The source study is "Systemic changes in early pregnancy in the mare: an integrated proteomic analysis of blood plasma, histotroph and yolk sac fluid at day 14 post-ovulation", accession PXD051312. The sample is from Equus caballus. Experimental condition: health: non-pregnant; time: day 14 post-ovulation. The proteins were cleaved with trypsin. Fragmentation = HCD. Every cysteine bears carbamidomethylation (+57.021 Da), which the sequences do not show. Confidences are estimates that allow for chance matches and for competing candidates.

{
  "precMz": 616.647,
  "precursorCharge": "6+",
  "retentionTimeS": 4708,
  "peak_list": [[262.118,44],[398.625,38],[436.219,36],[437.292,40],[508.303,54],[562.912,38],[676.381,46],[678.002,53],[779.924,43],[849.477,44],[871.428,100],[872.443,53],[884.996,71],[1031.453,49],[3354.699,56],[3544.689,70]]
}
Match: FNDLGEKHFKGLVLVAFSQYLQQCPFEDHVK selected as M+1 (55%)
Neutral mass: 3693.838 Da (M+1 peak)
Peak assignments: 262.118: b2+, 436.219: y7++, 849.477: b15++, 871.428: y7+, 884.996: b16++, 1031.453: y8+